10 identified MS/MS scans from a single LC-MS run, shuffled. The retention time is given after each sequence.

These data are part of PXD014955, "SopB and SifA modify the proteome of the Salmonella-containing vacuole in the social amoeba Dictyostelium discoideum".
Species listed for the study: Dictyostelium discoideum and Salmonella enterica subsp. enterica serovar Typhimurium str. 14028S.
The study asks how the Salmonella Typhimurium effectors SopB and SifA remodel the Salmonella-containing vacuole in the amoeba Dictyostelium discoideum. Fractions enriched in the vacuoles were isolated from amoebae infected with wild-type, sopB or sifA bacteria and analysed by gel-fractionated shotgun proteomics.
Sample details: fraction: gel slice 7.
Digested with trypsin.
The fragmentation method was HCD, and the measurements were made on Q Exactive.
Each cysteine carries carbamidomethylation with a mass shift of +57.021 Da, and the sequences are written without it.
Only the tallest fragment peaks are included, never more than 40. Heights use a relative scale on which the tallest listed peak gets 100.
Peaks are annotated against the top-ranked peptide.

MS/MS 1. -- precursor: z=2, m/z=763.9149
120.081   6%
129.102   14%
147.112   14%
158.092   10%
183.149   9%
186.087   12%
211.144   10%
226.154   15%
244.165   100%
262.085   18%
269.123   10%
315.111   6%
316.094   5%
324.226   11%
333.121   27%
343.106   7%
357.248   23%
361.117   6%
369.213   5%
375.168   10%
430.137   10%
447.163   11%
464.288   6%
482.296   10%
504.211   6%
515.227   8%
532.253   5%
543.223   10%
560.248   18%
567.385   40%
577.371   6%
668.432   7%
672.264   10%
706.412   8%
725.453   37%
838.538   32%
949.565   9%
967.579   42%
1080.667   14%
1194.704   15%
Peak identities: 147.112 y1 | 244.165 y2 | 357.248 y3 | 567.385 y5 | 668.432 y6 | 725.453 y7 | 838.538 y8 | 967.579 y9 | 1080.667 y10 | 1194.704 y11 | 186.087 b2 | 333.121 b3 | 447.163 b4 | 560.248 b5 | 129.102 y1-H2O | 226.154 y2-H2O | 949.565 y9-H2O | 269.123 b3-CH4SO | 315.111 b3-H2O | 316.094 b3-NH3 | 430.137 b4-NH3 | 543.223 b5-NH3 | 672.264 b6-NH3 | 158.092 a2 | 532.253 a5 | 183.149 internal PI-CO | 211.144 internal PI | 262.085 internal M(ox)N | 324.226 internal PIL | 369.213 internal LGTP | 375.168 internal M(ox)NL | 504.211 internal M(ox)NLE
Candidate: NAM(ox)NLELGTPILPK (0.99)
tR = 15.3 min

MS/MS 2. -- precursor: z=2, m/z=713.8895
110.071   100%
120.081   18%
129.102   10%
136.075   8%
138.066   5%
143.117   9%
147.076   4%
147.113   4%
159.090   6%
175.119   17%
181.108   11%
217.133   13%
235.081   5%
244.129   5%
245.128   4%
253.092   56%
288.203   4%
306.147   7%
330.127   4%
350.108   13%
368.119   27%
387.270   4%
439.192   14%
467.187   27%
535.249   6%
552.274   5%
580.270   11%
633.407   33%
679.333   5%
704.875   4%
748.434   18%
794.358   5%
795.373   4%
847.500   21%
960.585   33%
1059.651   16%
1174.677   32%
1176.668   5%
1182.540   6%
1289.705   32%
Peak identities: 175.119 y1 | 288.203 y2 | 387.270 y3 | 633.407 y5 | 748.434 y6 | 847.500 y7 | 960.585 y8 | 1059.651 y9 | 1174.677 y10 | 1289.705 y11 | 253.092 b2 | 368.119 b3 | 467.187 b4 | 580.270 b5 | 679.333 b6 | 794.358 b7 | 235.081 b2-H2O | 350.108 b3-H2O | 439.192 a4 | 552.274 a5 | 704.875 precursor-H2O²⁺ | 330.127 internal DDV | 110.071 immonium H | 120.081 immonium F
Candidate: HDDVLVDFVVIR (0.99)
tR = 17.9 min

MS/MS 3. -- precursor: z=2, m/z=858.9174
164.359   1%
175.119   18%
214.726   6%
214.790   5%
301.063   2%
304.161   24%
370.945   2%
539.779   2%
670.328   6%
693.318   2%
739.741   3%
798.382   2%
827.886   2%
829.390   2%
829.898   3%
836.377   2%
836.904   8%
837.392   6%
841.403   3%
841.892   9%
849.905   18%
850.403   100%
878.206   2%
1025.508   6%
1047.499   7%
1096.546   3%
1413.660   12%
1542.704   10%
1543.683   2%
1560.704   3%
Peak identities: 175.119 y1 | 304.161 y2 | 1047.499 y9 | 1560.704 y14 | 670.328 b6 | 798.382 b7 | 1025.508 b9 | 1096.546 b10 | 1413.660 b13 | 1542.704 b14 | 1543.683 y14-NH3 | 539.779 b10-H2O²⁺ | 849.905 precursor-H2O²⁺ | 850.403 precursor-NH3²⁺
Candidate: RVNNGEQQVATSEER (0.99)
tR = 4.9 min

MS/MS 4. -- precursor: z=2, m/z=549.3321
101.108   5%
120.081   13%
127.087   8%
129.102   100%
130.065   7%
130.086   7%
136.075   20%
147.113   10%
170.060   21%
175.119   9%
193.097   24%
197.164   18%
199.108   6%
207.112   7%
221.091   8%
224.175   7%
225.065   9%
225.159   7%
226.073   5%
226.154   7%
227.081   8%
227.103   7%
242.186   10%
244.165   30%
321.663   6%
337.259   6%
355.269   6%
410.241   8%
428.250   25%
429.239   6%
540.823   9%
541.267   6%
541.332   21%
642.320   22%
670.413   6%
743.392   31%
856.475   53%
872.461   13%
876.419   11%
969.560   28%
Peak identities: 147.113 y1 | 244.165 y2 | 428.250 y4 | 541.332 y5 | 743.392 y7 | 856.475 y8 | 969.560 y9 | 242.186 b2 | 355.269 b3 | 670.413 b6 | 129.102 y1-H2O | 130.086 y1-NH3 | 226.154 y2-H2O | 410.241 y4-H2O | 224.175 b2-H2O | 225.159 b2-NH3 | 337.259 b3-H2O | 101.108 a1
Candidate: KLISDLPSPK (0.99)
tR = 9.6 min

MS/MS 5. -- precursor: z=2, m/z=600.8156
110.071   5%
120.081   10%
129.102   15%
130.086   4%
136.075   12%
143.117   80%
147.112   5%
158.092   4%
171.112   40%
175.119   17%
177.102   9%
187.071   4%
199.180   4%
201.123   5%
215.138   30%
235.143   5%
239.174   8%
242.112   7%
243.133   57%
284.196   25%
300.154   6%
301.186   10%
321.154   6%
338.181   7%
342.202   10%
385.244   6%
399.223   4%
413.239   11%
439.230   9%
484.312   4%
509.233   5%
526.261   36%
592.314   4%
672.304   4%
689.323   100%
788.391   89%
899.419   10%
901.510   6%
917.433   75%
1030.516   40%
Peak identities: 175.119 y1 | 338.181 y2 | 439.230 y3 | 526.261 y4 | 689.323 y5 | 788.391 y6 | 917.433 y7 | 1030.516 y8 | 171.112 b2 | 284.196 b3 | 413.239 b4 | 158.092 y1-NH3 | 321.154 y2-NH3 | 509.233 y4-NH3 | 899.419 y7-H2O | 143.117 a2 | 385.244 a4 | 215.138 internal LE-CO | 243.133 internal LE | 342.202 internal LEV | 136.075 immonium Y
Candidate: GILEVYSTYR (0.99)
tR = 14.7 min

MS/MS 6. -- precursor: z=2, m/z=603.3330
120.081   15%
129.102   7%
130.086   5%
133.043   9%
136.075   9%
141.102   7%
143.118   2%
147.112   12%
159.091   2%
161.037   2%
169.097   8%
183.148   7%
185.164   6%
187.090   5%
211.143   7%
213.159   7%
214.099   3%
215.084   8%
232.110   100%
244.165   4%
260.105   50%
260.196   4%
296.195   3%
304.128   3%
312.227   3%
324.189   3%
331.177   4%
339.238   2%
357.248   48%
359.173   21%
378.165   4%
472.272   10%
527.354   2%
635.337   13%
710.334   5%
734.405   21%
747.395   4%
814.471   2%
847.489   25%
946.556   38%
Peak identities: 147.112 y1 | 260.196 y2 | 357.248 y3 | 472.272 y4 | 635.337 y5 | 847.489 y7 | 946.556 y8 | 260.105 b2 | 359.173 b3 | 129.102 y1-H2O | 130.086 y1-NH3 | 339.238 y3-H2O | 133.043 a1 | 232.110 a2 | 331.177 a3 | 183.148 internal PI-CO | 185.164 internal VI-CO | 211.143 internal PI | 213.159 internal VI | 312.227 internal VVI | 378.165 internal VYD | 136.075 immonium Y
Candidate: CVVIVYDPIK (0.99)
tR = 15.2 min

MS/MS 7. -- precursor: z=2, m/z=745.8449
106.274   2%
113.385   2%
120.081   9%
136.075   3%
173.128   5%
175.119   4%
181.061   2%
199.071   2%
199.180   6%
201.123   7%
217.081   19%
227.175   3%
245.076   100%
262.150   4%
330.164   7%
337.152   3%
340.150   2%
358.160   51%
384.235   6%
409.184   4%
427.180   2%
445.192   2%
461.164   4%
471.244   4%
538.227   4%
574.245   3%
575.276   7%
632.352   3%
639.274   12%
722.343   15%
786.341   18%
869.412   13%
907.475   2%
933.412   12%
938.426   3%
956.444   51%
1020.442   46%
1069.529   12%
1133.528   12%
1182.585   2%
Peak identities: 175.119 y1 | 262.150 y2 | 409.184 y3 | 538.227 y4 | 639.274 y5 | 786.341 y6 | 933.412 y7 | 1020.442 y8 | 1133.528 y9 | 245.076 b2 | 358.160 b3 | 471.244 b4 | 575.276 y5-CH4SO | 722.343 y6-CH4SO | 869.412 y7-CH4SO | 956.444 y8-CH4SO | 1069.529 y9-CH4SO | 340.150 b3-H2O | 217.081 a2 | 330.164 a3 | 173.128 internal IS-CO | 199.180 internal LI-CO | 201.123 internal IS | 227.175 internal LI | 120.081 immonium F
Candidate: DELISFFTEM(ox)SR (0.99)
tR = 20.3 min

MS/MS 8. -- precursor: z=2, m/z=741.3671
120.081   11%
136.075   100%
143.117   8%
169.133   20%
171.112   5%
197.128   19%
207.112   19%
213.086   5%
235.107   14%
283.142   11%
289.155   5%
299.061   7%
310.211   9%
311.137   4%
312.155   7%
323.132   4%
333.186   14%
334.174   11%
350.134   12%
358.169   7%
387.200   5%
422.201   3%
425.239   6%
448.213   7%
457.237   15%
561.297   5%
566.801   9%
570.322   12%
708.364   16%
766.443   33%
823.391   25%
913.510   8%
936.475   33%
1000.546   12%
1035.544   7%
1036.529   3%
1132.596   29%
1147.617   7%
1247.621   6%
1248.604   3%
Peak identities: 333.186 y3 | 448.213 y4 | 561.297 y5 | 708.364 y6 | 823.391 y7 | 936.475 y8 | 1035.544 y9 | 1132.596 y10 | 566.801 y10²⁺ | 1247.621 y11 | 235.107 b2 | 350.134 b3 | 207.112 a2 | 169.133 internal PV-CO | 197.128 internal PV | 213.086 internal DP | 310.211 internal PVL | 312.155 internal DPV | 425.239 internal DPVL | 120.081 immonium F | 136.075 immonium Y
Candidate: YADPVLDFLDTGR (0.99)
tR = 21.0 min

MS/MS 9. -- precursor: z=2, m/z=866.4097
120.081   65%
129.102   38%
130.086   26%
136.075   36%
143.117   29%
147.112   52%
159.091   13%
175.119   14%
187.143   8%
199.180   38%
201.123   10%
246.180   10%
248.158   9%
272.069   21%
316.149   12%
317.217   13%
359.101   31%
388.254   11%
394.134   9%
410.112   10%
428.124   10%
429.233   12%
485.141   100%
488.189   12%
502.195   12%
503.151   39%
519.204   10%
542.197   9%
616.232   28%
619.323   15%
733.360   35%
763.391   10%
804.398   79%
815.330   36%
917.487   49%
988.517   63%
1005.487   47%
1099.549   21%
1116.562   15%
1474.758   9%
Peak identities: 147.112 y1 | 246.180 y2 | 317.217 y3 | 388.254 y4 | 619.323 y6 | 733.360 y7 | 804.398 y8 | 917.487 y9 | 988.517 y10 | 1116.562 y11 | 272.069 b2 | 359.101 b3 | 503.151 b5 | 616.232 b6 | 815.330 b8 | 129.102 y1-H2O | 130.086 y1-NH3 | 1099.549 y11-NH3 | 428.124 b4-H2O | 485.141 b5-H2O
Candidate: (pyro)-QCSSGLQAIANCAAAVK (0.99)
tR = 17.6 min

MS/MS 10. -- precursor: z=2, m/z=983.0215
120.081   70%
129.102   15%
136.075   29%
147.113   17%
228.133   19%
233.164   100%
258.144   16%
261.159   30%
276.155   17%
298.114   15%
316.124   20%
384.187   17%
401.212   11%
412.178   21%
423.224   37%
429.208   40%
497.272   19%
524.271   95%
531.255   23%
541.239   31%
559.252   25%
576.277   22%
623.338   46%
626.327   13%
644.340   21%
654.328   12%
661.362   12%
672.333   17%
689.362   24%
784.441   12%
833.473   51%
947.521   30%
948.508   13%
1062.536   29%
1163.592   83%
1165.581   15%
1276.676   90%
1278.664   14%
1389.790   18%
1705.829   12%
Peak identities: 147.113 y1 | 276.155 y2 | 423.224 y3 | 524.271 y4 | 623.338 y5 | 833.473 y7 | 947.521 y8 | 1062.536 y9 | 1163.592 y10 | 1276.676 y11 | 261.159 b2 | 576.277 b6 | 689.362 b7 | 129.102 y1-H2O | 258.144 y2-H2O | 559.252 b6-NH3 | 672.333 b7-NH3 | 784.441 b8-H2O | 233.164 a2 | 661.362 a7 | 228.133 internal NI | 316.124 internal GGSN | 120.081 immonium F
Candidate: FIGGSNILTDNPIVTFEK (0.99)
tR = 21.0 min